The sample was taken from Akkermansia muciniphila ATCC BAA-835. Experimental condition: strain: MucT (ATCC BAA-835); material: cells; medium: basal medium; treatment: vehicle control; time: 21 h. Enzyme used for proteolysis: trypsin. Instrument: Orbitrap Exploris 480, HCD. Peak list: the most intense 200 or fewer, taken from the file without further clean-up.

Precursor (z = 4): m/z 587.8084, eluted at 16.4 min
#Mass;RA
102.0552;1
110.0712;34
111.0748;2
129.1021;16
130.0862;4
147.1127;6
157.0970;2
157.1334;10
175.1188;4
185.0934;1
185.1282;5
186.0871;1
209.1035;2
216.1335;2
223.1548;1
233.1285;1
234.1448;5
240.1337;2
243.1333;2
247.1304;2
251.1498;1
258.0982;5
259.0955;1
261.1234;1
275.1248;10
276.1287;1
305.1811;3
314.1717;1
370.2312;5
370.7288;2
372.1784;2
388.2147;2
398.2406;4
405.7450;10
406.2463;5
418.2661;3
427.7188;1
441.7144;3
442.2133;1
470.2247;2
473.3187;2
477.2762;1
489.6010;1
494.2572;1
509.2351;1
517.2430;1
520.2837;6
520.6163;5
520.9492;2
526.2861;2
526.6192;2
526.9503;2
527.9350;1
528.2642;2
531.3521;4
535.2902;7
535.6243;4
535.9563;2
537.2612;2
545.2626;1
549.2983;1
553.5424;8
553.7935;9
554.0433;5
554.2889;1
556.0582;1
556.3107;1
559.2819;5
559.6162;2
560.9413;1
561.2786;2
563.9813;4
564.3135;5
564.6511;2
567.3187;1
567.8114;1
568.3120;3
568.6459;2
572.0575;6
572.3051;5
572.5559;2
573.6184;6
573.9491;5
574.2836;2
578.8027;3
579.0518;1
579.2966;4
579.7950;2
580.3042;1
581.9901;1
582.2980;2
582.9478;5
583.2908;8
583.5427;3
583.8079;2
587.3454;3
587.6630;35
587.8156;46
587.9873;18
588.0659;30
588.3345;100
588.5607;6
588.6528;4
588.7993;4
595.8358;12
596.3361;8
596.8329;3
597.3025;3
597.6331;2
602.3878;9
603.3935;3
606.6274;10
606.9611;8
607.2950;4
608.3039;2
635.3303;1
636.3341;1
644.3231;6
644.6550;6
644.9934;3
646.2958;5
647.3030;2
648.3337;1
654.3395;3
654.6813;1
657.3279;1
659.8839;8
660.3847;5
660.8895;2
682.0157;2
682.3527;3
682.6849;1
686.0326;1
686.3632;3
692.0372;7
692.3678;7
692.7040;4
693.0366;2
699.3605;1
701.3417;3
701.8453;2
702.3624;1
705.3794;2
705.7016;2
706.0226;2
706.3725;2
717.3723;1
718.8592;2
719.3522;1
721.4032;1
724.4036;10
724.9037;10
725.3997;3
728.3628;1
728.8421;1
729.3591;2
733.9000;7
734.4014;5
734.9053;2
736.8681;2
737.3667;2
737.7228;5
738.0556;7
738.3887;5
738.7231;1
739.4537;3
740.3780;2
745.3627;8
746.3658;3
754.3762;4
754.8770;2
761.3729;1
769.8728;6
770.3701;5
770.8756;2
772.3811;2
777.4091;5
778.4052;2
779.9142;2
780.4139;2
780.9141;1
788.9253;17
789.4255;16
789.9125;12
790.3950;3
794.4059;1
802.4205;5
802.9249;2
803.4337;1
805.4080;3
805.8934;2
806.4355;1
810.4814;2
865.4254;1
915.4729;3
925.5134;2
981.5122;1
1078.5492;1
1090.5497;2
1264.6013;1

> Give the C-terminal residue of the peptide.
K, lysine.

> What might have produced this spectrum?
{"HHLEEVHGGKEGLDAHALLASK": 0.99}

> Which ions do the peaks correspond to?
E immonium = 102.0552, H immonium = 110.0712, H immonium M+1 = 111.0748, y1-H2O = 129.1021, y1-NH3 = 130.0862, y1 = 147.1127, internal AL-CO = 157.1334, internal AL = 185.1282, internal AH = 209.1035, y2-H2O = 216.1335, internal HL-CO = 223.1548, y2 = 234.1448, internal LE = 243.1333, a2 = 247.1304, internal HL = 251.1498, b2 = 275.1248, b2 M+1 = 276.1287, y3 = 305.1811, y7 2+ = 370.2312, internal LEE = 372.1784, y8 2+ = 405.7450, y8 2+ M+1 = 406.2463, y4 = 418.2661, b7 2+ = 441.7144, b7 2+ M+1 = 442.2133, b8 2+ = 470.2247, y15 3+ = 489.6010, internal HLEE = 509.2351, y5 = 531.3521, y16 3+ = 535.2902, y16 3+ M+1 = 535.6243, y16 3+ M+2 = 535.9563, b15 3+ = 537.2612, y21 4+ = 553.5424, y21 4+ M+1 = 553.7935, y21 4+ M+2 = 554.0433, y21 4+ M+3 = 554.2889, y17 3+ = 568.3120, y17 3+ M+1 = 568.6459, b16 3+ = 582.9478, y6 = 602.3878, y6 M+1 = 603.3935, b17 3+ = 606.6274, b17 3+ M+1 = 606.9611, b17 3+ M+2 = 607.2950, b18 3+ = 644.3231, b18 3+ M+1 = 644.6550, b18 3+ M+2 = 644.9934, b5 = 646.2958, b5 M+1 = 647.3030, y19 3+ = 654.3395, b19 3+ = 682.0157, b19 3+ M+1 = 682.3527, b19 3+ M+2 = 682.6849, y20 3+ = 692.0372, y20 3+ M+1 = 692.3678, y20 3+ M+2 = 692.7040, y20 3+ M+3 = 693.0366, b20 3+ = 705.7016, a6 = 717.3723, y15-H2O 2+ = 724.9037, y15-H2O 2+ M+1 = 725.3997, y15 2+ = 733.9000, y15 2+ M+1 = 734.4014, y15 2+ M+2 = 734.9053, y21 3+ = 737.7228, y21 3+ M+1 = 738.0556, y21 3+ M+2 = 738.3887, y21 3+ M+3 = 738.7231, y7 = 739.4537, b6 = 745.3627, b6 M+1 = 746.3658, b14 2+ = 769.8728, b14 2+ M+1 = 770.3701, b14 2+ M+2 = 770.8756, y8 = 810.4814, y9 = 925.5134